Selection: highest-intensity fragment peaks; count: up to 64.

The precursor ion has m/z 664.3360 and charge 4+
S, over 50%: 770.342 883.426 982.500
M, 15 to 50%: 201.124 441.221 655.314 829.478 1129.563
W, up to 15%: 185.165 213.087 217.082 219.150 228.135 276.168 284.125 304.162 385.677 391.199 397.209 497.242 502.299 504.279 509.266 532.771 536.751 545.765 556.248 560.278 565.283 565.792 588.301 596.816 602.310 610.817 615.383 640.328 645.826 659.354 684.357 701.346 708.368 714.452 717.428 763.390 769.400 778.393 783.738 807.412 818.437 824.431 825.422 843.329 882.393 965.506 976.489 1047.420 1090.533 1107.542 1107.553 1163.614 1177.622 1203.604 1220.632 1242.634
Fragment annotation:
- b2, 201.124
- int PD, 213.087
- int LGG, 228.135
- int PDA, 284.125
- y2, 304.162
- y6++, 385.677
- int LPDA, 397.209
- y3, 441.221
- y13+++, 509.266
- y4, 556.248
- b11++, 565.283
- y5, 655.314
- b15++, 763.390
- y6, 770.342
- y7, 883.426
- y8, 982.500
- b21++, 1107.553
- b11, 1129.563
- y10, 1242.634
Peptide call: SLGGIK[+100.0160]DMGGLPDALFVIDVDHER
Confidence in the match: 35%
Lower-ranked matches: anything else (confidence 65%)

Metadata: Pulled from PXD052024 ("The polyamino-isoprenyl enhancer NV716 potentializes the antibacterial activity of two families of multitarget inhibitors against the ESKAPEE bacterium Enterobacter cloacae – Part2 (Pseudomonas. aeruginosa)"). Sample origin: Pseudomonas aeruginosa BWHPSA046. Experimental condition: strain: PAO1; material: total cell lysate; extract: streptavidin enrichment of desthiobiotin-clicked proteins. The digest was prepared with trypsin. Recorded on Q Exactive Plus. Fragment m/z values are singly charged equivalents where a charge could be assigned, and as recorded otherwise.